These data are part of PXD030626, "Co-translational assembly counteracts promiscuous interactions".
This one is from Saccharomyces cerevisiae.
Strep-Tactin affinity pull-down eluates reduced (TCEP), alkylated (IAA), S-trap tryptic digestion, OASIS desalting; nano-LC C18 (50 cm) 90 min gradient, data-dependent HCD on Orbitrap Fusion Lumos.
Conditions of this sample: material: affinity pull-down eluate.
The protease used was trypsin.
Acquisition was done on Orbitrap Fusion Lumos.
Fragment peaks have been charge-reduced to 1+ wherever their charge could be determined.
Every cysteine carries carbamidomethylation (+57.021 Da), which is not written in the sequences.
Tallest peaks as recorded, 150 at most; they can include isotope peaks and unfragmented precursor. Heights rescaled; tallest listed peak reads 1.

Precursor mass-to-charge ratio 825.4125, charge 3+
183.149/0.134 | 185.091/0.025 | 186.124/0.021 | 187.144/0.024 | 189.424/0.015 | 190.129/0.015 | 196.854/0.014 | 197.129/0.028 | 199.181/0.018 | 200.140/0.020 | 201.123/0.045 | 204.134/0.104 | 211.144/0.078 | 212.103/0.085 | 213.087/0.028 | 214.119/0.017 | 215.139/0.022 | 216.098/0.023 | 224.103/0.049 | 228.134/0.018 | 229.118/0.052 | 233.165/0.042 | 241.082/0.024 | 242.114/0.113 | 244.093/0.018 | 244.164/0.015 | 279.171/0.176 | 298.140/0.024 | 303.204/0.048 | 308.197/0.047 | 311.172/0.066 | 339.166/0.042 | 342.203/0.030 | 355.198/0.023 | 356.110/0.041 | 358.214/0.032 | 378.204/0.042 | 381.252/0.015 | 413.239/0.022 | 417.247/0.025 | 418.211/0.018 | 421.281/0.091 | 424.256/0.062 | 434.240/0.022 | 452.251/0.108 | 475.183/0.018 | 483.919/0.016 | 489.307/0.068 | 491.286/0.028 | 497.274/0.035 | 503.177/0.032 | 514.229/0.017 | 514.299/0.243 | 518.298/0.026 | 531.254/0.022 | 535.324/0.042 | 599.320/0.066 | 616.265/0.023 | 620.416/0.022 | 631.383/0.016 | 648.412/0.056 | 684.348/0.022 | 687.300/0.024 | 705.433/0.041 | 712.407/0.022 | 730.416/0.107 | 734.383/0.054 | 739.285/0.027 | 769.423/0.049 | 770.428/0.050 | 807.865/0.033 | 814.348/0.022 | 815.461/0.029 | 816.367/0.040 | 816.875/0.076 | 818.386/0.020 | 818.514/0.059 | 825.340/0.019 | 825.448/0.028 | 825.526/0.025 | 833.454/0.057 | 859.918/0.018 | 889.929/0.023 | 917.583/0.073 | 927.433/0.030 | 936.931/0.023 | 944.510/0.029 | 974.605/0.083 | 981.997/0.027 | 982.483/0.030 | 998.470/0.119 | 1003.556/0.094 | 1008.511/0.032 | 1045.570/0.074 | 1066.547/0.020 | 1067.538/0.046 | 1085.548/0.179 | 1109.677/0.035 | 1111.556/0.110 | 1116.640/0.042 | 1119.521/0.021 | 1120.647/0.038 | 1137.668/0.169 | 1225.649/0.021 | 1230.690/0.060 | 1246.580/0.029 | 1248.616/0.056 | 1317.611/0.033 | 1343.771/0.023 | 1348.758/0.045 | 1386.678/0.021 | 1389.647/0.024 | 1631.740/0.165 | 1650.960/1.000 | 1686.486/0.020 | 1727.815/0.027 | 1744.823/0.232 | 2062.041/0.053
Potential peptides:
1. EEDFIALYHQAANEIPGSPIFI, probability 90%
Modifications: none; Monoisotopic mass: 2473.2165 Da; Precursor error: -0.4 ppm; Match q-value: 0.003; Protein's organism: Saccharomyces cerevisiae; Observed mass: 2473.216 Da; Specificity: one end was not made by the enzyme; Residues whose order the peaks leave open: E1-L7, Y8-Q10, A12-E14, P16-S18, P19-I20, F21-I22
Peak identities:
279.171,y2
489.307,y4
730.416,y7
818.386,b7
1246.580,b10
1317.611,b11
1631.740,b14
816.367,b14²⁺
1744.823,b15
712.407,y7-H2O
241.082,b2-H2O
356.110,b3-H2O
503.177,b4-H2O
616.265,b5-H2O
687.300,b6-H2O
807.865,b14-NH3²⁺
1727.815,b15-NH3
816.875,b14²⁺ M+1